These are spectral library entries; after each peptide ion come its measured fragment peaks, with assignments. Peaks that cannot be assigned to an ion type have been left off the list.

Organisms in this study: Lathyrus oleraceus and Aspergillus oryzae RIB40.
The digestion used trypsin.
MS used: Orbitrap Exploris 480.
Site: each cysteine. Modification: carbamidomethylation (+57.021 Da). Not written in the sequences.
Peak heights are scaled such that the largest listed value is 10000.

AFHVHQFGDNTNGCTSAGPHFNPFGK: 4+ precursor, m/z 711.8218
- 120.081: 10000 [imm F]
- 129.103: 3022 [y(1)-H2O+]
- 130.087: 1951 [y(1)-NH3+]
- 147.113: 3079 [y(1)+]
- 186.124: 2155 [y(2)-H2O+]
- 191.118: 6846 [a(2)+]
- 204.134: 8159 [y(2)+]
- 219.113: 1675 [b(2)+]
- 237.135: 2944 [int. HV]
- 338.162: 1804 [b(3)-H2O+]
- 356.173: 8013 [b(3)+]
- 360.682: 6279 [b(6)++]
- 448.257: 8008 [y(4)+]
- 455.241: 3828 [b(4)+]
- 472.244: 1754 [y(8)++]
- 500.755: 2627 [y(9)++]
- 520.241: 5117 [b(9)++]
- 536.272: 1738 [y(10)++]
- 562.301: 3372 [y(5)+]
- 564.306: 2173 [a(5)+]
- 577.263: 4897 [b(10)++]
- 577.764: 5200 [b(10)++ M+1]
- 579.791: 2910 [y(11)++]
- 580.288: 2913 [y(11)++ M+1]
- 592.297: 5371 [b(5)+]
- 618.782: 3015 [b(11)-H2O++]
- 627.785: 3015 [b(11)++]
- 630.316: 4136 [y(12)++]
- 630.814: 4702 [y(12)++ M+1]
- 676.302: 1997 [b(12)-NH3++]
- 707.571: 2808 [p-NH3++++]
- 707.821: 3521 [p-NH3++++ M+1]
- 708.073: 3313 [p-NH3++++ M+2]
- 709.367: 3157 [y(6)+]
- 720.359: 4324 [b(6)+]
- 738.837: 9302 [y(14)++]
- 787.354: 2291 [y(15)-NH3++]
- 795.860: 5039 [y(15)++]
- 867.430: 1995 [b(7)+]
- 943.487: 3660 [y(8)+]
- 1000.506: 5591 [y(9)+]
- 1039.488: 2937 [b(9)+]
- 1071.551: 3127 [y(10)+]
- 1153.526: 2417 [b(10)+]
- 1158.568: 3552 [y(11)+]
- 1259.620: 2349 [y(12)+]
Est. probability: 99%

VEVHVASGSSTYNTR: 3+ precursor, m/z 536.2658
- 136.076: 3870 [imm Y]
- 145.061: 601 [int. SG]
- 161.092: 770 [int. ST-CO]
- 171.077: 527 [int. ST-H2O]
- 175.119: 1120 [y(1)+]
- 189.087: 592 [int. ST]
- 201.123: 2238 [a(2)+]
- 209.140: 860 [int. VH-CO]
- 229.118: 2458 [b(2)+]
- 237.134: 2054 [int. VH]
- 276.167: 1025 [y(2)+]
- 327.661: 477 [y(5)++]
- 336.206: 760 [int. VHV]
- 362.175: 495 [y(6)-H2O++]
- 366.178: 1118 [int. EVH]
- 373.183: 821 [y(3)-NH3+]
- 390.209: 5693 [y(3)+]
- 437.251: 891 [a(4)+]
- 465.246: 3984 [b(4)+]
- 553.274: 10000 [y(4)+]
- 564.316: 3044 [b(5)+]
- 635.352: 1884 [b(6)+]
- 654.323: 6001 [y(5)+]
- 722.383: 760 [b(7)+]
- 741.355: 3948 [y(6)+]
- 761.396: 1270 [b(8)-H2O+]
- 779.407: 1327 [b(8)+]
- 828.386: 764 [y(7)+]
- 848.428: 1396 [b(9)-H2O+]
- 866.437: 1168 [b(9)+]
- 885.404: 678 [y(8)+]
- 935.459: 1005 [b(10)-H2O+]
- 972.441: 876 [y(9)+]
- 1043.477: 1188 [y(10)+]
- 1142.536: 621 [y(11)+]
Est. probability: 99%

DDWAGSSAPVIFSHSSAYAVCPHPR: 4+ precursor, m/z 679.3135
- 129.066: 340 [int. AG]
- 131.082: 396 [int. SA-CO]
- 133.044: 318 [imm C(cam)]
- 136.076: 985 [imm Y]
- 159.075: 509 [int. SA]
- 159.092: 10000 [imm W]
- 169.134: 718 [int. PV-CO]
- 197.129: 919 [int. PV]
- 203.068: 323 [a(2)+]
- 214.082: 888 [int. GSS-H2O]
- 225.098: 295 [int. SH]
- 231.061: 404 [b(2)+]
- 232.093: 352 [int. GSS]
- 272.173: 770 [y(2)+]
- 303.134: 328 [int. AGSS]
- 310.213: 546 [int. PVI]
- 399.129: 545 [b(3)-H2O+]
- 417.141: 2184 [b(3)+]
- 488.179: 640 [b(4)+]
- 506.284: 2465 [y(4)+]
- 642.322: 1522 [y(17)+++]
- 666.315: 2383 [y(5)+]
- 681.375: 354 [int. PVIFSH]
- 691.329: 584 [y(12)++]
- 734.851: 465 [y(13)++]
- 765.386: 1041 [y(6)+]
- 808.380: 1093 [y(14)++]
- 836.430: 1375 [y(7)+]
- 864.920: 1292 [y(15)++]
- 914.461: 742 [y(16)++]
- 962.981: 5093 [y(17)++]
- 963.481: 7241 [y(17)++ M+1]
- 998.501: 655 [y(18)++]
- 1042.021: 596 [y(19)++]
- 1157.556: 777 [y(10)+]
- 1244.584: 992 [y(11)+]
- 1468.682: 483 [y(13)+]
Est. probability: 99%